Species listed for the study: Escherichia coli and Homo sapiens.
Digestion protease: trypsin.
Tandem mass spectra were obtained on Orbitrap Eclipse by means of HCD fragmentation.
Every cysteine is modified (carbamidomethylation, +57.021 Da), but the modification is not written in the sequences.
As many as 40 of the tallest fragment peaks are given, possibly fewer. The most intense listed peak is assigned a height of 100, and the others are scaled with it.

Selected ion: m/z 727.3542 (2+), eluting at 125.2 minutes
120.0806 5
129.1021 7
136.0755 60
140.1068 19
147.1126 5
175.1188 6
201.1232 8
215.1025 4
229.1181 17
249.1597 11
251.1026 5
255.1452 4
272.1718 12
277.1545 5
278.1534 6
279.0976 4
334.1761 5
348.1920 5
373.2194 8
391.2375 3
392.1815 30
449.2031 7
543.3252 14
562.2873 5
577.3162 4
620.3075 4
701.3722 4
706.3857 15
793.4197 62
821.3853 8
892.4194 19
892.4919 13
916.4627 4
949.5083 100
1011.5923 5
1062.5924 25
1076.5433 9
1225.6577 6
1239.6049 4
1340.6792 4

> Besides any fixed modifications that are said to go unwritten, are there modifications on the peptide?
Yes, propionylation on K4.

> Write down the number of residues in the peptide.
The peptide is 11 residues long.

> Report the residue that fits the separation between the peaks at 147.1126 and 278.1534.
Peak-to-peak difference 131.0408; matches methionine (M), residue mass 131.0405.

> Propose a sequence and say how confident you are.
VDYK(prop)ADEWLMK, 0.90

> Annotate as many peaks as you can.
147.1126 -> y1+, 278.1534 -> y2+, 391.2375 -> y3+, 577.3162 -> y4+, 821.3853 -> y6+, 892.4194 -> y7+, 1076.5433 -> y8+, 1239.6049 -> y9+, 620.3075 -> y9++, 215.1025 -> b2+, 562.2873 -> b4+, 129.1021 -> y1-H2O+, 136.0755 -> Imm-Y

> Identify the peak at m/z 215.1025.
The signal at m/z 215.1025 corresponds to b2+, namely the first 2 residues (VD), charge 1+.

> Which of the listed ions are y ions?
y1, y2, y3, y4, y6, y7, y8 and y9.

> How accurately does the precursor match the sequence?
m/z (calc) = 727.3552; error = -1.4 ppm.

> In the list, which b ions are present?
b2 and b4.